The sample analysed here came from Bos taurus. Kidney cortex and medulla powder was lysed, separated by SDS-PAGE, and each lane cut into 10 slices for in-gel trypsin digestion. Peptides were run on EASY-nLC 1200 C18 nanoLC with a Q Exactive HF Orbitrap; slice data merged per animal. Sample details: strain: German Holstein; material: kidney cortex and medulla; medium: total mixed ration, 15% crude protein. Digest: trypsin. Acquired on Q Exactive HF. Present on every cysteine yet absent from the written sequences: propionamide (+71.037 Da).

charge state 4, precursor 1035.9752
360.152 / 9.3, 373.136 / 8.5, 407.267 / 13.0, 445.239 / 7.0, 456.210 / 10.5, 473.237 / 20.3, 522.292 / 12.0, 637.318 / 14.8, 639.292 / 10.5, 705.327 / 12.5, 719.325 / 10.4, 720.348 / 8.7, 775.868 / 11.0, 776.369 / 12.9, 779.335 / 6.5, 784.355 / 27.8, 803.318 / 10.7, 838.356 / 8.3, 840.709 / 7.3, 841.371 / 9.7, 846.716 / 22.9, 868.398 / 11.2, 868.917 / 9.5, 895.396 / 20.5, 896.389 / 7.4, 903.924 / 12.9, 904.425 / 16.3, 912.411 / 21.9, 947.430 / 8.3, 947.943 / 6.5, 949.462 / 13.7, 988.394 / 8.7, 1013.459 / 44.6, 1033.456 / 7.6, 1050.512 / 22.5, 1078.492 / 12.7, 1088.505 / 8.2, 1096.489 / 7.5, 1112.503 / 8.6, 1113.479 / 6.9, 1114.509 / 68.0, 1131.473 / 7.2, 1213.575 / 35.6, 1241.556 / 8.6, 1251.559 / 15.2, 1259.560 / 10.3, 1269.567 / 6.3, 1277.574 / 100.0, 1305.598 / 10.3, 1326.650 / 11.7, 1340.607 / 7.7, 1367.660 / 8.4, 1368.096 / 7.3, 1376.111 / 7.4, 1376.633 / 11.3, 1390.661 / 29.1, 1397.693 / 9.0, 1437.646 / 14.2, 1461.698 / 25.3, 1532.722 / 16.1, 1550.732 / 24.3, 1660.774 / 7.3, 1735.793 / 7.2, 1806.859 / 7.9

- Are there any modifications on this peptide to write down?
  Yes. Modification entry: oxidation on M32.

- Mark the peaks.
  [(407.267, "y3"), (522.292, "y4"), (637.318, "y5"), (784.355, "y6"), (912.411, "y7"), (1013.459, "y8"), (1114.509, "y9"), (1277.574, "y10"), (639.292, "y10^2+"), (1390.661, "y11"), (1461.698, "y12"), (1532.722, "y13"), (1660.774, "y15"), (360.152, "b4"), (473.237, "b5"), (838.356, "b8"), (1088.505, "b10"), (1251.559, "b11"), (1437.646, "b12"), (719.325, "b12^2+"), (1550.732, "b13"), (775.868, "b13^2+"), (1735.793, "b15"), (868.398, "b15^2+"), (1806.859, "b16"), (903.924, "b16^2+"), (947.430, "b17^2+"), (1112.503, "b20^2+"), (1269.567, "b23^2+"), (1340.607, "b25^2+"), (1376.111, "b26^2+"), (895.396, "y7-NH3"), (949.462, "y8-CH4SO"), (1050.512, "y9-CH4SO"), (1096.489, "y9-H2O"), (1213.575, "y10-CH4SO"), (1259.560, "y10-H2O"), (1397.693, "y12-CH4SO"), (456.210, "b5-NH3"), (705.327, "b7-H2O"), (445.239, "a5"), (373.136, "internal-QDE"), (776.369, "b13^2+ iso1"), (904.425, "b16^2+ iso1")]

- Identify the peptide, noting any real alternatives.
  TGSNLSYDIHYWIGQASSQDEQGAAAIYTTQM(ox)DDFLK [0.99]

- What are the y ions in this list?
  y3, y4, y5, y6, y7, y8, y9, y10, y11, y12, y13 and y15.

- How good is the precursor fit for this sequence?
  Calc. m/z 1035.9746, error +0.5 ppm.

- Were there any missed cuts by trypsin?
  Zero missed sites.